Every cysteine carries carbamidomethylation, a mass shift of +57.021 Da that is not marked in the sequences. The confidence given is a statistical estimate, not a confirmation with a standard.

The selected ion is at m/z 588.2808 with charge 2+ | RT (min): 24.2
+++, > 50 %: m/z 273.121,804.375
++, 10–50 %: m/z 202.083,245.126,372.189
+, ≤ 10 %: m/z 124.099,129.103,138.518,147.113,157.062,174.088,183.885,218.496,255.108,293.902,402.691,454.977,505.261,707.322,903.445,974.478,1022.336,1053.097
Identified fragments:
m/z 147.11: y1 +K
m/z 505.26: y5
m/z 707.32: y7 +SD
m/z 804.38: y8 +P
m/z 402.69: y8(2+)
m/z 903.45: y9 +V
m/z 974.48: y10 +A
m/z 202.08: b2 +NS
m/z 273.12: b3 +A
m/z 372.19: b4 +V
m/z 129.10: y1-H2O
m/z 255.11: b3-H2O
m/z 174.09: a2
m/z 245.13: a3
Peptide call: NSAVPSDGTEAK (99%)
Modifications: none
Calculated monoisotopic mass: 1174.5466 Da
Share of listed intensity explained: 90%
Taxon: Homo sapiens
Measured neutral mass: 1174.547 Da

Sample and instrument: Species of origin: Homo sapiens. The peptide ions were fragmented by HCD.